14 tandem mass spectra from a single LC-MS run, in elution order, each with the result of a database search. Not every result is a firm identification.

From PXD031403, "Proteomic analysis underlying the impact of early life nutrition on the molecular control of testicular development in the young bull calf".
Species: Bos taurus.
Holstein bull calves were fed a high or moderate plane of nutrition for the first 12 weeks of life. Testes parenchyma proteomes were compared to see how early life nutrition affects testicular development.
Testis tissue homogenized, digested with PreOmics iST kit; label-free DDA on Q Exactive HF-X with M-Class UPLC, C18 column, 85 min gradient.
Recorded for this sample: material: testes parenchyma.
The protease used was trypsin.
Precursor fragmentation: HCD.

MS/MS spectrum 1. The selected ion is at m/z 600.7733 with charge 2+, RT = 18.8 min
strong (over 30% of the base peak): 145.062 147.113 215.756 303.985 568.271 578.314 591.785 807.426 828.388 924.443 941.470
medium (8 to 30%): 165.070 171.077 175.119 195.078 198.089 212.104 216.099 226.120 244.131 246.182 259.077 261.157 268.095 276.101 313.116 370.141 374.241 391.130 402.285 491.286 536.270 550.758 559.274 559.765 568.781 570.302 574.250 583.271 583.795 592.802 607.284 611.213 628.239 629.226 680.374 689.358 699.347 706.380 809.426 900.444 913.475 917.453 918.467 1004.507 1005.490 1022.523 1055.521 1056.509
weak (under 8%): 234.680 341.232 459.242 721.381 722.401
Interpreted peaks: 147.113 is y1+; 212.104 is b2-CH4SO+; 246.182 is y2+; 259.077 is b2-NH3+; 276.101 is b2+; 391.130 is b3+; 402.285 is y3+; 568.271 is prec-CH4SO++; 680.374 is y5+; 809.426 is y6+; 924.443 is y7+
Candidate peptides:
- M[Oxidation]QDEYDRVK picked at isotope +1 | 0.85
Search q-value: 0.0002

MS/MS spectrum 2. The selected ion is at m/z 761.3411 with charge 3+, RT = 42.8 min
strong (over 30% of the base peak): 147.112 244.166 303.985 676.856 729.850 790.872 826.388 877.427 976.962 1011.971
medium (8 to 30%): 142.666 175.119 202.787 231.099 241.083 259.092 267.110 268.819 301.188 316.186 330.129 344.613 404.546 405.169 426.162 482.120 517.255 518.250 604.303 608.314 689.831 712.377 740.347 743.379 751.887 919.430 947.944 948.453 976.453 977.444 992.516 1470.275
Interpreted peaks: 175.119 is y1+; 231.099 is a2+; 241.083 is b2-H2O+; 259.092 is b2+; 330.129 is b3+; 426.162 is b5-H2O+; 608.314 is y6+; 740.347 is y14++; 790.872 is y15++; 826.388 is y16++; 877.427 is y9+; 919.430 is y17++; 947.944 is y18++; 948.453 is y18++ iso1; 976.453 is y19++; 976.962 is y19++ iso1; 1011.971 is y20++
Candidate peptides:
- EEAGGWATSTREEPGDGAAYAR picked at isotope +1 | 0.90
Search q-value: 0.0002

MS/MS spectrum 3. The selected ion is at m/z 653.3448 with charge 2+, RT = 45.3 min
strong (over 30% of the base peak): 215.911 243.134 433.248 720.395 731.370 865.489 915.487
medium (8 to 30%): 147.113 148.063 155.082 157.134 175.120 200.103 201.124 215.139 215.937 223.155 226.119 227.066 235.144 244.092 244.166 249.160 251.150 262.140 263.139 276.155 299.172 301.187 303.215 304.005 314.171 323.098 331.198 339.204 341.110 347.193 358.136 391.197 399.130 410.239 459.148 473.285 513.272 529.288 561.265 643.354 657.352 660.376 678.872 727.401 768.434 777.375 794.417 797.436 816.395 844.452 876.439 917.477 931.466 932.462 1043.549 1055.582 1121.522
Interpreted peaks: 175.120 is y1+; 235.144 is a2+; 263.139 is b2+; 391.197 is b3+; 473.285 is y4+; 513.272 is y9-H2O++; 731.370 is y6+; 844.452 is y7+; 915.487 is y8+; 1043.549 is y9+
Candidate peptides:
- VYQAIEEGIQR | 0.99
Precursor error: +2.0 ppm; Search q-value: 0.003

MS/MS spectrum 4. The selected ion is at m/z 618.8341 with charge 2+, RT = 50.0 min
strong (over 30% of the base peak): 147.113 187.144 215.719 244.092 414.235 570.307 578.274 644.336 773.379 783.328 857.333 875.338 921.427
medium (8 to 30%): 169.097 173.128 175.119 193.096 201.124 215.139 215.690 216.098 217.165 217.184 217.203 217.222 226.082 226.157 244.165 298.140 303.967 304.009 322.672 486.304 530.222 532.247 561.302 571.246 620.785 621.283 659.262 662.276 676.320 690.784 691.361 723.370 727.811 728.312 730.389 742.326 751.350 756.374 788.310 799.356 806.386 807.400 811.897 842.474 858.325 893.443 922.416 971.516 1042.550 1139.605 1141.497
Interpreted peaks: 175.119 is y1+; 486.304 is y4+; 561.302 is y10-H2O++; 570.307 is y10++; 842.474 is y7+; 971.516 is y8+; 1042.550 is y9+; 1139.605 is y10+
Candidate peptides:
- PPAEIQDITPR | 0.85
Precursor error: +2.1 ppm; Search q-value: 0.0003

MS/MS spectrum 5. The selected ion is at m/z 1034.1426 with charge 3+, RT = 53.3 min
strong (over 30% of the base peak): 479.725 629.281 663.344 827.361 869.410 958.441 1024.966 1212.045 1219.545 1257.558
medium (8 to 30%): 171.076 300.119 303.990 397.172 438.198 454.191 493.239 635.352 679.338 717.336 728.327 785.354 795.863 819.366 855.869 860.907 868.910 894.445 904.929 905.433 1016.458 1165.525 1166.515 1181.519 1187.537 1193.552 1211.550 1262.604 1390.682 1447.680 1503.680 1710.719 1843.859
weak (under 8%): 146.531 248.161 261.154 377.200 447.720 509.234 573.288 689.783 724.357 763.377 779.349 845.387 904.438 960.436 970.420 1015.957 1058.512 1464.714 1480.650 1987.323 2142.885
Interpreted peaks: 171.076 is int P[Oxidation]G; 300.119 is int P[Oxidation]GE; 397.172 is int PP[Oxidation]GE; 479.725 is y10++; 493.239 is int P[Oxidation]GPPGA; 573.288 is y5+; 629.281 is y13++; 635.352 is a8+; 663.344 is b8+; 717.336 is y7+; 827.361 is y17++; 845.387 is y9+; 855.869 is y18++; 894.445 is y10-CH4SO+; 958.441 is y10+; 1058.512 is b12+; 1187.537 is y25-CH4SO++; 1193.552 is y13-CH4SO+; 1219.545 is y25++; 1257.558 is y13+; 1262.604 is b14+; 1390.682 is b15+; 1447.680 is b16+; 1710.719 is y18+; 1843.859 is b20+
Candidate peptides:
- GLP[Oxidation]GPPGAP[Oxidation]GPQGFQGPP[Oxidation]GEP[Oxidation]GEP[Oxidation]GASGPM[Oxidation]GPR | 0.35

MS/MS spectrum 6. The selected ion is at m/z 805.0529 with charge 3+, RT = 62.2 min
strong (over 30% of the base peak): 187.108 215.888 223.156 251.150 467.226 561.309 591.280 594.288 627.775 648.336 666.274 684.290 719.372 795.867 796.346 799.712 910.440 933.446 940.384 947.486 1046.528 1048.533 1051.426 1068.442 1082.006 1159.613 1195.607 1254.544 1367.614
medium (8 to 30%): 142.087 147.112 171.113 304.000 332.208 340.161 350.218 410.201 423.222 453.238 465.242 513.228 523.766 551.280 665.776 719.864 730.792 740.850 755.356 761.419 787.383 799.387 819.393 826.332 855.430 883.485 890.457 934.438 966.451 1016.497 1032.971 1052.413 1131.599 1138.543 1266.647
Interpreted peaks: 147.112 is y1+; 223.156 is a2+; 251.150 is b2+; 332.208 is b3-H2O+; 340.161 is int PQN; 350.218 is b3+; 410.201 is b7++; 423.222 is y3+; 465.242 is b4+; 467.226 is b8++; 523.766 is b9++; 551.280 is y4+; 594.288 is b5+; 627.775 is y9++; 740.850 is y11++; 799.387 is prec-NH3+++; 819.393 is b7+; 826.332 is y6+; 910.440 is y14++; 933.446 is b8+; 940.384 is y7+; 966.451 is y15-NH3++; 1046.528 is b9+; 1051.426 is y8-NH3+; 1068.442 is y8+; 1082.006 is y17++; 1138.543 is y18++; 1159.613 is b10+; 1254.544 is y9+; 1367.614 is y10+
Candidate peptides:
- HLVDEPQNLIK[Carboxymethyl]QNC[Carbamidomethyl]DQFEK | 0.75

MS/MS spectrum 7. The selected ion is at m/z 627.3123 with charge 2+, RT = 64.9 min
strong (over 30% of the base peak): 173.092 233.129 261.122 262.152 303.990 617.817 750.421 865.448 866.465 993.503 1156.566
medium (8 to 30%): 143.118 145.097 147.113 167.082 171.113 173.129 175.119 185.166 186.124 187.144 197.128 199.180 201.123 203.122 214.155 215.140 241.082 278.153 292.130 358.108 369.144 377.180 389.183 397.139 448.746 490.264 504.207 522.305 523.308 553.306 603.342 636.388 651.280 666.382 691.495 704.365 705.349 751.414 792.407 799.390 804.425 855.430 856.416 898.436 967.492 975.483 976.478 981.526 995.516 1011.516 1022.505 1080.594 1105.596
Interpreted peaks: 175.119 is y1+; 233.129 is a2+; 261.122 is b2+; 262.152 is y2+; 292.130 is int YQ; 377.180 is y3+; 389.183 is b3+; 490.264 is y4+; 504.207 is b4+; 603.342 is y5+; 651.280 is b5+; 750.421 is y6+; 865.448 is y7+; 975.483 is y8-H2O+; 976.478 is y8-NH3+; 993.503 is y8+; 1156.566 is y9+
Candidate peptides:
- PYQDFIIDSR | 0.99
Precursor error: +1.0 ppm; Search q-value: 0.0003

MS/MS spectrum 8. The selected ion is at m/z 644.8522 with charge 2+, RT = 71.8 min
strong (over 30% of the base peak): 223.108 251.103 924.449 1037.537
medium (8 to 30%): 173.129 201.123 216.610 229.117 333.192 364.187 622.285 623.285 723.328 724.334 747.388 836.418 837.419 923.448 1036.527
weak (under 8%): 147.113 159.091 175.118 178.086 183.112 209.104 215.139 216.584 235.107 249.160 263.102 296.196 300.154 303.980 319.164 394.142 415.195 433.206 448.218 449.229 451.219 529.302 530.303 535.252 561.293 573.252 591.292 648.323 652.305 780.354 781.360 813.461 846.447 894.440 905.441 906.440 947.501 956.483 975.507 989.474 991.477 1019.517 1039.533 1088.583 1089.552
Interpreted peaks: 147.113 is y1+; 201.123 is a2+; 229.117 is b2+; 648.323 is y6+; 747.388 is y7+; 846.447 is y8+; 947.501 is y9+
Candidate peptides:
- LDLTVVEN[Deamidated]GSLK | 0.35

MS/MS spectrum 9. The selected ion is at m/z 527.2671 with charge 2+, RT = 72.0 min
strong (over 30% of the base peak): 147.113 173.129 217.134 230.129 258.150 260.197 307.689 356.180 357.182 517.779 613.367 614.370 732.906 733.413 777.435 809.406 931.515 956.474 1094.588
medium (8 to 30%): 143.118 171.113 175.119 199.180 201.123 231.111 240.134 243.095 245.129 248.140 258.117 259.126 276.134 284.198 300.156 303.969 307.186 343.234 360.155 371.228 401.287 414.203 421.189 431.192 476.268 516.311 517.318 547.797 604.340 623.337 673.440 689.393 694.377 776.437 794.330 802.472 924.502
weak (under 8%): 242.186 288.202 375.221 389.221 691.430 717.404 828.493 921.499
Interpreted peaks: 147.113 is y1+; 217.134 is a2+; 230.129 is y4-NH3++; 242.186 is y2-H2O+; 245.129 is b2+; 260.197 is y2+; 360.155 is b3+; 375.221 is y3+; 431.192 is b4+; 476.268 is y4+; 623.337 is y5+; 694.377 is y6+; 794.330 is b7+; 809.406 is y7+; 956.474 is y8+
Candidate peptides:
- PFDAFTDLK | 0.99
Precursor error: +1.7 ppm; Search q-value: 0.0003

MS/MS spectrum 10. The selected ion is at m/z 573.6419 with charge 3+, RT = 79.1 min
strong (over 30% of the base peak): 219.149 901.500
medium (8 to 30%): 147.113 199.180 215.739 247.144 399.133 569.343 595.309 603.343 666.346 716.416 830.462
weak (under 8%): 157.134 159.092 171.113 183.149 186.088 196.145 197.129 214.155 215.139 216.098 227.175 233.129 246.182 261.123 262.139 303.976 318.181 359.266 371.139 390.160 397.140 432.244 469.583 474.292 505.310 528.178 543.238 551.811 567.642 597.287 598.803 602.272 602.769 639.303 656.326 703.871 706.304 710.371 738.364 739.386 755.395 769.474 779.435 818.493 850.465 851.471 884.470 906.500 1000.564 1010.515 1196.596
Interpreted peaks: 147.113 is y1+; 159.092 is immonium W; 214.155 is a2+; 469.583 is y11+++; 505.310 is b5-H2O+; 567.642 is prec-H2O+++; 597.287 is y5+; 598.803 is y9++; 703.871 is y11++; 710.371 is y6+; 739.386 is y12++; 1010.515 is y8+; 1196.596 is y9+
Candidate peptides:
- QLAPIWDK[Carbamidomethyl]LGETYK | 0.40

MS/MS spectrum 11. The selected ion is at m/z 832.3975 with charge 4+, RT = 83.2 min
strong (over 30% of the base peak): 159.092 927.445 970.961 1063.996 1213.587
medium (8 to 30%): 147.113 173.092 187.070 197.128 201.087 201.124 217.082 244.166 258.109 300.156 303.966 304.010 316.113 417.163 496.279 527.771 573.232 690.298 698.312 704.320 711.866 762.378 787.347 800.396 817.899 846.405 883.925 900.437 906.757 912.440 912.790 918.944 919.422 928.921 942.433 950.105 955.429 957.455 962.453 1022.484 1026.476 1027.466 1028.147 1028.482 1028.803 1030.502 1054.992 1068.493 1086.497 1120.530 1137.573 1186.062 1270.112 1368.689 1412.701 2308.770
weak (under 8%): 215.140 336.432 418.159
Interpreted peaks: 147.113 is y1+; 159.092 is immonium W; 173.092 is a2+; 187.070 is int GE; 197.128 is int PV; 201.087 is b2+; 217.082 is int DT; 244.166 is y2+; 300.156 is int IGE; 316.113 is b3+; 417.163 is b4+; 418.159 is int SSDQ; 496.279 is int PVIGE; 711.866 is y14++; 762.378 is y15++; 787.347 is b8+; 800.396 is y8+; 817.899 is y16-NH3++; 883.925 is y17++; 900.437 is b9+; 912.440 is y26+++; 918.944 is y18-NH3++; 927.445 is y18++; 957.455 is b10+; 962.453 is y19-NH3++; 970.961 is y19++; 1028.147 is b30+++; 1028.482 is b30+++ iso1; 1054.992 is y20-H2O++; 1063.996 is y20++; 1068.493 is b11-H2O+; 1086.497 is b11+; 1120.530 is y21++; 1137.573 is y11+; 1213.587 is y23++; 1270.112 is y24++
Candidate peptides:
- AEDTSSPVIGELWSSDQTGEVSHIGHTGGFPK picked at isotope +1 | 0.99
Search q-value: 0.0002

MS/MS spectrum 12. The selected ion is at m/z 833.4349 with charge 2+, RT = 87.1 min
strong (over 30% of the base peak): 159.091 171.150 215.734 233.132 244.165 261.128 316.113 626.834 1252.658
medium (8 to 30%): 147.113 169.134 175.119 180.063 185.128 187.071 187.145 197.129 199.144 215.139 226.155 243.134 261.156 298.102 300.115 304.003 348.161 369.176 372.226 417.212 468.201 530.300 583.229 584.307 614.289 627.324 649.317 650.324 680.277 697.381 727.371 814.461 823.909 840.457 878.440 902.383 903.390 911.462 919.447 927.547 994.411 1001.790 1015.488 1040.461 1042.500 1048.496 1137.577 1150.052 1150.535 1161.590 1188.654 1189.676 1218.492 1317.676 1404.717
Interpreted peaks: 147.113 is y1+; 197.129 is b2-CH4SO+; 226.155 is y2-H2O+; 233.132 is a2+; 244.165 is y2+; 261.128 is b2+; 348.161 is b3+; 814.461 is y7+; 927.547 is y8+; 1188.654 is y10+; 1404.717 is y12+
Candidate peptides:
- M[Oxidation]LSENFISLQEIPK picked at isotope +1 | 0.99
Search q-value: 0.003

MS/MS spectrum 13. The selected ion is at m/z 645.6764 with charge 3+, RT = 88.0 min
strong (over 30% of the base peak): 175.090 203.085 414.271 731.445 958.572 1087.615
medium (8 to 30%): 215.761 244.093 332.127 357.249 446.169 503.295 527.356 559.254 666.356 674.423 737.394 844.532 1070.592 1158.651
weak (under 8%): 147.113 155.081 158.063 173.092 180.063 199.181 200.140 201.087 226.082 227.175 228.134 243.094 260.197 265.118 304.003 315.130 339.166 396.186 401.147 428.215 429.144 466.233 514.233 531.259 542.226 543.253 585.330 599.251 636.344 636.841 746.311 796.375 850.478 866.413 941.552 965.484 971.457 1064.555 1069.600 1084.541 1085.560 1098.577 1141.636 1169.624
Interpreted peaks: 503.295 is y5+; 666.356 is y6+; 737.394 is y7+; 850.478 is y8+; 971.457 is b9+; 1084.541 is b10+
Candidate peptides:
- LPGQFQGDQLLAYGGTLR picked at isotope +1 | 0.60

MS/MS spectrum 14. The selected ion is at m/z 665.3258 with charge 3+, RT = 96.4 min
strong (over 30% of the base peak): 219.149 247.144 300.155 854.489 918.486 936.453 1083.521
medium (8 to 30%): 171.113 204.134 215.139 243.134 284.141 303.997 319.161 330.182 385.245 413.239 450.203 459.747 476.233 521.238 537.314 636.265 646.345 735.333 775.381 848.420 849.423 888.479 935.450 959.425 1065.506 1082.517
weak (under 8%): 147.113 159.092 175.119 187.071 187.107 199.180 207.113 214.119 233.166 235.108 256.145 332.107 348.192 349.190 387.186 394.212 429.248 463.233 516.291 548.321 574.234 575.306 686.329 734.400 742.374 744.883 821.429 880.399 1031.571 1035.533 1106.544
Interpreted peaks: 147.113 is y1+; 215.139 is a2+; 243.134 is b2+; 387.186 is y3-H2O+; 476.233 is y4+; 574.234 is b5+; 575.306 is y5+; 646.345 is y6+; 775.381 is y7+; 959.425 is b9+; 1035.533 is y9+
Candidate peptides:
- LESEDVSQAFLEAVAEEK | 0.90
Precursor error: +1.4 ppm; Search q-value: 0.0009